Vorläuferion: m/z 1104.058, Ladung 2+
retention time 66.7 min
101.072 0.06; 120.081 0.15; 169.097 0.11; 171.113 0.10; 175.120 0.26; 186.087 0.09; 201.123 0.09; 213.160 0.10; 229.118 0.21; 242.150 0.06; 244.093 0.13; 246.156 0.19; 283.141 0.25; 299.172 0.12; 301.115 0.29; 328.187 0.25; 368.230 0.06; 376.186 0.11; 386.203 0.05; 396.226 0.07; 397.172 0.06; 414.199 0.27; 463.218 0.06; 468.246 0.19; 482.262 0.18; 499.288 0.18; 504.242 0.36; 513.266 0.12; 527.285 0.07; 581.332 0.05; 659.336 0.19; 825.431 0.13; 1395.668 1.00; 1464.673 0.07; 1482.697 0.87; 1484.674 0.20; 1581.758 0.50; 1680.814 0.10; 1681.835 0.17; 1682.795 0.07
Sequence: LGQDLVVSPTNEESFTALMR
How sure: fairly confident
Elemental formula: C95H155N25O33S; Monoisotopic mass: 2206.0940 Da; Share of listed intensity explained: 68%; Backbone bonds with an ion: 9 of 19; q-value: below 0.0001; Order not fixed by the main ion series: L1-G2, P9-E13, S14-M19
Fragment matches:
| m/z | ion |
|---|---|
| 101.072 | immonium Q |
| 120.081 | immonium F |
| 171.113 | b2 |
| 175.120 | y1 |
| 186.087 | internal-GQ |
| 201.123 | internal-DL-CO |
| 213.160 | internal-LV |
| 229.118 | internal-DL |
| 244.093 | internal-QD |
| 299.172 | b3 |
| 301.115 | internal-GQD |
| 328.187 | internal-DLV |
| 386.203 | a4 |
| 397.172 | b4-NH3 |
| 414.199 | b4 |
| 499.288 | a5 |
| 527.285 | b5 |
| 825.431 | y7 |
| 1395.668 | y12 |
| 1464.673 | y13-H2O |
| 1482.697 | y13 |
| 1581.758 | y14 |
| 1680.814 | y15 |

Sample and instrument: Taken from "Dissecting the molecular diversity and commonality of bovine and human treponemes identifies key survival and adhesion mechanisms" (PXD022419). Conditions of this sample: material: cell pellet. Proteolytic enzyme: trypsin. Mass spectrometer used: Q Exactive.